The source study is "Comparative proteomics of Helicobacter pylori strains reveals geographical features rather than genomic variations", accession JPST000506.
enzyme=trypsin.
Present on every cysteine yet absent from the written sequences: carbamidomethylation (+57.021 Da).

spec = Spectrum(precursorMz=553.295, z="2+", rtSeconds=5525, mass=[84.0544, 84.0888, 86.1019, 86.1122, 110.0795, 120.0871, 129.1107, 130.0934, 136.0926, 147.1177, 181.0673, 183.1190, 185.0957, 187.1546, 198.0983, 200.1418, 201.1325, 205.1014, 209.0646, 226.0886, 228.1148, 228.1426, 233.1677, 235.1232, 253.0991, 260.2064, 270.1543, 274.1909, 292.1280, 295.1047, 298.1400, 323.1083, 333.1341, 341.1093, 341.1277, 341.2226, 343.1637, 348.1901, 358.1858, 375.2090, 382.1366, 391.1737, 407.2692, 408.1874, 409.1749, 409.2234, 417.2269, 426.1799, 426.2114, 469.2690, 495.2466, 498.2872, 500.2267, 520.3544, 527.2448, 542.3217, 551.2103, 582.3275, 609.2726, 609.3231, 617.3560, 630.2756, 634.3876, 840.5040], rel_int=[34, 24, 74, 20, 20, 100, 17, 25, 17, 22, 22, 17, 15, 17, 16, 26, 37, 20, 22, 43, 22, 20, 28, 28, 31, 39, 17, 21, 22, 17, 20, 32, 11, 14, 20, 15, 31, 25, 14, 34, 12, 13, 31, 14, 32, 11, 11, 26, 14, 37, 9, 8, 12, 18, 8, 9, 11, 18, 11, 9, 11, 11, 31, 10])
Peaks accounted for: 147.1177 = y1 +K; 260.2064 = y2 +L; 407.2692 = y3 +F; 520.3544 = y4 +L; 634.3876 = y5 +N; 617.3560 = y5-NH3; 226.0886 = b2-H2O; 341.1093 = b3-H2O
Rank 1: ENDINLFLK
Confidence in the match: 0.90
Molecular formula: C50H80N12O16; Theoretical neutral mass: 1104.5815 Da; Explained intensity: 15%; Protein's organism: Helicobacter pylori; Precursor neutral mass: 1104.575 Da; Stretches of unproven order: E1-I4